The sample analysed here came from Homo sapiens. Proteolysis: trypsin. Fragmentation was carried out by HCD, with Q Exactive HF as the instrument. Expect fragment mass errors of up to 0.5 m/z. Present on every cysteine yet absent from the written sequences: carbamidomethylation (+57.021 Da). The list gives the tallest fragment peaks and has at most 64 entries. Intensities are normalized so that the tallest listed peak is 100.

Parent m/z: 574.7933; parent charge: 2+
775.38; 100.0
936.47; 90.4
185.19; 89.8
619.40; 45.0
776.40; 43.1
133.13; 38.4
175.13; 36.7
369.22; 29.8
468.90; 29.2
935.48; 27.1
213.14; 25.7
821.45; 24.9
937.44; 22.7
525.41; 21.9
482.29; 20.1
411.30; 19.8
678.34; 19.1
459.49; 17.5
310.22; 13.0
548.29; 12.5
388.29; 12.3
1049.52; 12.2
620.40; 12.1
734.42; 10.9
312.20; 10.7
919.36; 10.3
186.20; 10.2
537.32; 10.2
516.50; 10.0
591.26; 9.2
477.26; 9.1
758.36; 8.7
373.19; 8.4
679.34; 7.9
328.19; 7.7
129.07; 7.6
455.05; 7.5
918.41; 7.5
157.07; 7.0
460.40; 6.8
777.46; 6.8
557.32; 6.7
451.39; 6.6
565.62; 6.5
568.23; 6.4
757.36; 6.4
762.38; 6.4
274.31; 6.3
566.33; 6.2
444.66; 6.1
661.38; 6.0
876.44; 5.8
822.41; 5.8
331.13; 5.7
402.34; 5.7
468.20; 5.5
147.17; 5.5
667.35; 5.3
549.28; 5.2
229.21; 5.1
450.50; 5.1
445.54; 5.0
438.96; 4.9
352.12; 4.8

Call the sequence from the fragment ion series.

For the precursor at m/z 574.7933 in charge state 2+, the neutral mass is 1147.572 Da.

Reading the y ions from the C-terminus, with water plus a proton (19.018) as the start:
y1 175.13: +156.11 = R
y2 312.20: +137.07 = H
y3 369.22: +57.02 = G
y4 482.29: +113.07 = L/I
y5 619.40: +137.11 = H
y6 734.42: +115.02 = D
y7 821.45: +87.03 = S
y8 936.47: +115.02 = D
y9 1049.52: +113.05 = L/I
The gap from the last y ion to the whole peptide (MH+) is 99.06, which corresponds to V

With a proton (1.007) as the starting point, the b ladder from the N-terminus reads:
b2 213.14: +212.13 = possibly D + P, or L/I + V (order not shown)
b3 328.19: +115.05 = D
b ion 667.35: +339.16 = a gap, left open

Sequence matched: VIDSDHLGHR (theoretical mass 1147.573 Da). Note that the steps do not separate L from I.

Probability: 99%
Fragment matches:
175.13,y1
312.20,y2
369.22,y3
482.29,y4
619.40,y5
734.42,y6
821.45,y7
411.30,y7²⁺
936.47,y8
468.90,y8²⁺
1049.52,y9
525.41,y9²⁺
213.14,b2
328.19,b3
667.35,b6
157.07,y1-H2O
352.12,y3-NH3
918.41,y8-H2O
919.36,y8-NH3
516.50,y9-H2O²⁺
310.22,b3-H2O
762.38,b7-H2O
185.19,a2
620.40,y5 iso1
822.41,y7 iso1
937.44,y8 iso1